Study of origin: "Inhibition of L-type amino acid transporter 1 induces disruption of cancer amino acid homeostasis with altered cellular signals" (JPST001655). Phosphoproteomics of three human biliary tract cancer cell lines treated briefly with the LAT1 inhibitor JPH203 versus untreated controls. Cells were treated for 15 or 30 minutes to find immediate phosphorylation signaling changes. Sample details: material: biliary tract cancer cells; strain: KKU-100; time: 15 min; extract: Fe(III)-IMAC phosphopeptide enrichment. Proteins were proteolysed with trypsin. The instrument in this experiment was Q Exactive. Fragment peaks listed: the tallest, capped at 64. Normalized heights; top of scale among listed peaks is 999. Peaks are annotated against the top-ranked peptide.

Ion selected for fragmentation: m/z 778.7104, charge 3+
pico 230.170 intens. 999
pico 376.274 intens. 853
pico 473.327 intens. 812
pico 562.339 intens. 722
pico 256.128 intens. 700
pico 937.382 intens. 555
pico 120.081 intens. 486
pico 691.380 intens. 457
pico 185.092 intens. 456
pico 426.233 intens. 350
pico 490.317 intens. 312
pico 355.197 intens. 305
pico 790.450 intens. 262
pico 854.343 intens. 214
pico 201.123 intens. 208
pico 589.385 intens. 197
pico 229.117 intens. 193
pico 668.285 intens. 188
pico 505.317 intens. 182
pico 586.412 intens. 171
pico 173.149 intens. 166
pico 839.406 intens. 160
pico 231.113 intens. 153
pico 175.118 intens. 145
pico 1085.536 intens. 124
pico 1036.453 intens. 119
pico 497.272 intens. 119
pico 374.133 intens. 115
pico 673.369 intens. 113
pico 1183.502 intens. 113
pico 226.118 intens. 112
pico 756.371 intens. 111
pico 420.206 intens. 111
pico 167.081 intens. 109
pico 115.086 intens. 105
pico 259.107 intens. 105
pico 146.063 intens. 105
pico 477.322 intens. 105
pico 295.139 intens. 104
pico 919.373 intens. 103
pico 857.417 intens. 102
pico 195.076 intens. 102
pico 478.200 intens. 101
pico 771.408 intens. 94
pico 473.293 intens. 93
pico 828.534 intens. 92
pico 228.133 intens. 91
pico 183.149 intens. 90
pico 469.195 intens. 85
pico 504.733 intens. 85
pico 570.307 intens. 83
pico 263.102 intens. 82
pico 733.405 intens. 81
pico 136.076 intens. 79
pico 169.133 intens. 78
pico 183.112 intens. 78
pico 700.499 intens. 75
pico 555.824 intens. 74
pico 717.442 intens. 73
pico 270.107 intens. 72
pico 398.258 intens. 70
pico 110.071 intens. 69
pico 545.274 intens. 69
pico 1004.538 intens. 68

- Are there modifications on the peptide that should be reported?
  Yes, list a TMT 6/10/11-plex tag on the N-terminus, phosphorylation on S1 and a TMT 6/10/11-plex tag on K17.

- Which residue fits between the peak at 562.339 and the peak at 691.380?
  The peaks are 129.041 apart, matching glutamate (E) with residue mass 129.043.

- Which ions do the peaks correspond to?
  immonium F	120.08
whole tag	230.17
y1	376.27
b2-H3PO4	398.26
y2	505.32
y3	562.34
b4-H3PO4	570.31
b4	668.29
y4-H2O	673.37
y4	691.38
b6-H3PO4	756.37
y5	790.45
b6	854.34
b7-H3PO4	857.42
b7-H2O	937.38
y7	1004.54
b8-H2O	1036.45
b9-H3PO4	1085.54
b9	1183.50

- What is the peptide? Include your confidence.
  [+229.1629]-S[+79.9663]VGDGETVEFDVVEGEK[+229.1629] (0.99)

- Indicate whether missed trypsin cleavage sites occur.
  No.

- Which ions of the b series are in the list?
  b4, b6 and b9.

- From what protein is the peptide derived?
  Y-box-binding protein 1 (YBX1, P67809), residues 102 to 118; the same sequence is also encoded elsewhere (other genes: 2).

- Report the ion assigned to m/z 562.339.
  m/z 562.339 corresponds to y3, i.e. the last 3 residues (GEK), charge 1+.